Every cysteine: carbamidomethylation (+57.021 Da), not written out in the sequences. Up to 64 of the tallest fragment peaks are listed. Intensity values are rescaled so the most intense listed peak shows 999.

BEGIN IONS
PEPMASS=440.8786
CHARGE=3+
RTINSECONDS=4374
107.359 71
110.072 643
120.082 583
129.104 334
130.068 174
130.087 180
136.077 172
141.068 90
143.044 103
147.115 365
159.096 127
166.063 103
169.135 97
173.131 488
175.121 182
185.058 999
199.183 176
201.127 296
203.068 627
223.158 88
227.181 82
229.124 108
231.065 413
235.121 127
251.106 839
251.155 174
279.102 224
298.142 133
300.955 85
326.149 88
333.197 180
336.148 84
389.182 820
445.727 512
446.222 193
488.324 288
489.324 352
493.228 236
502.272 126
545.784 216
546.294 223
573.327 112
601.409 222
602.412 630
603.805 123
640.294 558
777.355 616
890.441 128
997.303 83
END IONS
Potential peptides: {"DDSLIHFCWK": "99%"}
Elemental formula: C60H85N15O17S | Precursor mass error: +12.9 ppm | Protein match: Proteasomal ubiquitin receptor ADRM1 (ADRM1, Q16186) | Protein positions: 53-62 | Peptide ends: one end was not made by the enzyme
Matched peaks:
  389.182 y5^2+
  110.072 Imm-H
  203.068 a2
  777.355 y5
  120.082 Imm-F
  640.294 y4
  445.727 y6^2+
  173.131 SL-28 internal
  231.065 b2
  147.115 y1
  129.104 y1-18
  201.127 SL internal
  493.228 y3
  545.784 y8^2+
  130.087 y1-17
  333.197 y2
  251.155 IH internal
  890.441 y6
  159.096 Imm-W
  502.272 y7^2+
  223.158 IH-28 internal

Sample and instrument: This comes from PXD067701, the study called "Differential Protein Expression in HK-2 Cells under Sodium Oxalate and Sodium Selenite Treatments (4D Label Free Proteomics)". Sample from Homo sapiens. Experimental condition: strain: HK-2; material: cells. enzyme=trypsin. The mass spectrometer used was Q Exactive, with HCD as the fragmentation method.